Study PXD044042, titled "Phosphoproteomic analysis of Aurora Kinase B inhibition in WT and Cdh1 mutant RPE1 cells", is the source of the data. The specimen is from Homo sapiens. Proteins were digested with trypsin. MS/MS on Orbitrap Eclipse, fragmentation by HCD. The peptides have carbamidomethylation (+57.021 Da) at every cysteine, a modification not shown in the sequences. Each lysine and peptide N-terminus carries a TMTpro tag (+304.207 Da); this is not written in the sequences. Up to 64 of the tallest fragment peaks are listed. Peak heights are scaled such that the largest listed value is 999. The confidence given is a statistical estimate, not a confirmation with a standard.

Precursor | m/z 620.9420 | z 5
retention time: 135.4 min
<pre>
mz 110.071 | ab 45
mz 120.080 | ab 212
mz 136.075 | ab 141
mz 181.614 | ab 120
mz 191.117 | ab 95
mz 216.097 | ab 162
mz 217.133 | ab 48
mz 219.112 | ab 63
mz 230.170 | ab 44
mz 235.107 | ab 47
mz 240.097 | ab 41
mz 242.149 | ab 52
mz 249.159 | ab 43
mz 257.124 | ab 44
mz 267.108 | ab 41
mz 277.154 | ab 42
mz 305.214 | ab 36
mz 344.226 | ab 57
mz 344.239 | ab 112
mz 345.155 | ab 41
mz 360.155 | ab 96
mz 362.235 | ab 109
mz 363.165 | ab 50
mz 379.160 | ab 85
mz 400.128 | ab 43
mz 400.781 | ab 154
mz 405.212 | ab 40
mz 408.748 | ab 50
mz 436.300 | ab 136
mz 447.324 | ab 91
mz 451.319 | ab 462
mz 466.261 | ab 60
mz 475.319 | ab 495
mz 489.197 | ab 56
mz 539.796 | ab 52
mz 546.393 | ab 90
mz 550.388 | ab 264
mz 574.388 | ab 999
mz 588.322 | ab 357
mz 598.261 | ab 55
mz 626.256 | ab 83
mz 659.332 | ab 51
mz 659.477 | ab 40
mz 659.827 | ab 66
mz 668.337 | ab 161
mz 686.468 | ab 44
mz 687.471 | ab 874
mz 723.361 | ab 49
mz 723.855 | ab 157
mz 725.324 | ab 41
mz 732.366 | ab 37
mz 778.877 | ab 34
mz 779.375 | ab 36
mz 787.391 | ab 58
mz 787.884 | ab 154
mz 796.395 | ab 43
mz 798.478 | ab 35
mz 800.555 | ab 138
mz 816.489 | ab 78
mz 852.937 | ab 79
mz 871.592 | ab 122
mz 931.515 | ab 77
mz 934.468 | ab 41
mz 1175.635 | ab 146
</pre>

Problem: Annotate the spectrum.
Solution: y1 +K at 451.32, y2 +V at 550.39, y3 2+ +H at 344.23, y4 +E at 816.49, y4 2+ at 408.75, y5 +D at 931.52, y5 2+ at 466.26, y6 2+ +F at 539.80, y7 +P at 1175.64, y7 2+ at 588.32, y8 2+ +C at 668.34, y9 2+ +Q at 732.37, y10 2+ +Q at 796.40, y11 2+ +L at 852.94, y12 2+ +Y at 934.47, b1 +G at 362.24, b2 +L at 475.32, b3 +V at 574.39, b4 +L at 687.47, b5 +I at 800.56, b6 +A at 871.59, y4-H2O at 798.48, y8-H2O 2+ at 659.33, y8-NH3 2+ at 659.83, y9-H2O 2+ at 723.36, y9-NH3 2+ at 723.86, y10-H2O 2+ at 787.39, y10-NH3 2+ at 787.88, a2 at 447.32, a3 at 546.39, a4 at 659.48, internal-AF-CO at 191.12, internal-SQ at 216.10, internal-AF at 219.11, internal-FS at 235.11, internal-LQ at 242.15, internal-YL-CO at 249.16, internal-QQ at 257.12, internal-EH at 267.11, internal-YL at 277.15, internal-FSQ-H2O at 345.16, internal-PFD at 360.16, internal-FSQ at 363.17, internal-SQY at 379.16, internal-QYL at 405.21, internal-PFDE at 489.20, internal-PFDEH at 626.26, internal-PFDEHV at 725.32, H immonium at 110.07, F immonium at 120.08, Y immonium at 136.08, tag ion at 305.21

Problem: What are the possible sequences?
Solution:
  GLVLIAFSQYLQQCPFDEHVK (confidence 99%)

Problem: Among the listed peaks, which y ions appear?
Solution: y1, y2, y3, y4, y5, y6, y7, y8, y9, y10, y11 and y12.

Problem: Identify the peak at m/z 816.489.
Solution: That peak, m/z 816.489, is y4: the last 4 residues (EHVK), charge 1+.

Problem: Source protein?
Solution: Albumin (ALB, P02769, Bos taurus), residues 45 to 65.